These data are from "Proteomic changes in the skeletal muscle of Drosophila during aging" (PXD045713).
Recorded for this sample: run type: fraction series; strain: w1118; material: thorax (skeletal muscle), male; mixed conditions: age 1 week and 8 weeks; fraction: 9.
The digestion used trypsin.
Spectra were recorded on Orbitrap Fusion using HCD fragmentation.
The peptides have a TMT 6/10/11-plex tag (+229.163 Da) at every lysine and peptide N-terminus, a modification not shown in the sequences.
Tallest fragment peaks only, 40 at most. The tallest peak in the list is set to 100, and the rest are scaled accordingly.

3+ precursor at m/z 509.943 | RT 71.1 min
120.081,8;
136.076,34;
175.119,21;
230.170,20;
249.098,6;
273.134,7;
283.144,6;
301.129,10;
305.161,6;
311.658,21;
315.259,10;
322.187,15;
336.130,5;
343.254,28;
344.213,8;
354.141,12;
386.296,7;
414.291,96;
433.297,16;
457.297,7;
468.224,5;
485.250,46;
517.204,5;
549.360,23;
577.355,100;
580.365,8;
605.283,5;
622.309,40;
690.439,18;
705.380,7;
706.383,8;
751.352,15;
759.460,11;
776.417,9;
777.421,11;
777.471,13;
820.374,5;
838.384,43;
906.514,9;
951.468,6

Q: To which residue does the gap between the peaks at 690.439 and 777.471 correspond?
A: With a residue mass of 87.032, serine (S) matches the gap of 87.032.

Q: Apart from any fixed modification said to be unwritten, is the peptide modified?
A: None to report.

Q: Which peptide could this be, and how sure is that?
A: IAYISEHYFR
Est. probability: 99%

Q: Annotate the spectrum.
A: 120.081 -> Imm-F; 136.076 -> Imm-Y; 175.119 -> y1; 230.170 -> cleaved tag; 273.134 -> internal HY-CO; 301.129 -> internal HY; 305.161 -> y2-NH3; 311.658 -> y4^2; 315.259 -> a1; 322.187 -> y2; 336.130 -> internal SEH-H2O; 343.254 -> b1; 354.141 -> internal SEH; 386.296 -> a2; 414.291 -> b2; 468.224 -> y3-NH3; 485.250 -> y3; 517.204 -> internal SEHY; 549.360 -> a3; 577.355 -> b3; 605.283 -> y4-NH3; 622.309 -> y4; 690.439 -> b4; 751.352 -> y5; 759.460 -> b5-H2O; 777.471 -> b5; 820.374 -> y6-H2O; 838.384 -> y6; 906.514 -> b6; 951.468 -> y7